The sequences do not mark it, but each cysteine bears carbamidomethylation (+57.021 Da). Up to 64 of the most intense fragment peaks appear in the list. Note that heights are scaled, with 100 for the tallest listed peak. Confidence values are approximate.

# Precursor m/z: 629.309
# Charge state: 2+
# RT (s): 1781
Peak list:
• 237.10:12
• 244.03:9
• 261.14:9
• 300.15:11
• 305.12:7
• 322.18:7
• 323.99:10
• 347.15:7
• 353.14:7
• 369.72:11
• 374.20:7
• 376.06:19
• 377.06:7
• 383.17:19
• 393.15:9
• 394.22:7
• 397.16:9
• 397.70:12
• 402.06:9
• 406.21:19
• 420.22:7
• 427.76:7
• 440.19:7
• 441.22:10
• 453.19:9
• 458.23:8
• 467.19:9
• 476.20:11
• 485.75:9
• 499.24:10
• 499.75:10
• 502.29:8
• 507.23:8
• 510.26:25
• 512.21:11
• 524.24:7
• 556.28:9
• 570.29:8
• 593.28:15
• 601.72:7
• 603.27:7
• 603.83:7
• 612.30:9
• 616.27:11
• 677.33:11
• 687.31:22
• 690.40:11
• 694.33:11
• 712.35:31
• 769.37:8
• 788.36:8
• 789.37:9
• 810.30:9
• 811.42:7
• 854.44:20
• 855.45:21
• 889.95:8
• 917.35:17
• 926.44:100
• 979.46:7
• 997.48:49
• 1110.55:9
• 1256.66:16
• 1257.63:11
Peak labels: b3 397.16 | b4 510.26 | b6 712.35 | b7 811.42 | b7(2+) 406.21 | b8 926.44 | b9 997.48 | b9(2+) 499.24 | b10 1110.55 | b5-H2O 593.28 | b6-H2O 694.33 | b7-NH3(2+) 397.70 | b9-H2O 979.46 | int(DAL) 300.15
ID: MHQITTVDALE
Confidence: 99%
Also possible: nothing close
Modifications: none; Chemical formula: C53H88N14O19S; Calculated mass: 1256.6071 Da; Share of listed intensity explained: 38%; Bonds covered: 7 of 10; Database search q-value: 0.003; Neutral mass: 1256.603 Da; Peptide ends: one end was not made by the enzyme; Order not fixed by the main ion series: M1-Q3

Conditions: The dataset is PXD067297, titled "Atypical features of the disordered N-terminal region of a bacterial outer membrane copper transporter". organism=Caulobacter vibrioides NA1000. Recorded for this sample: strain: NA1000; medium: PYE. The peptides result from digestion with trypsin. The experiment used timsTOF Pro as its mass spectrometer.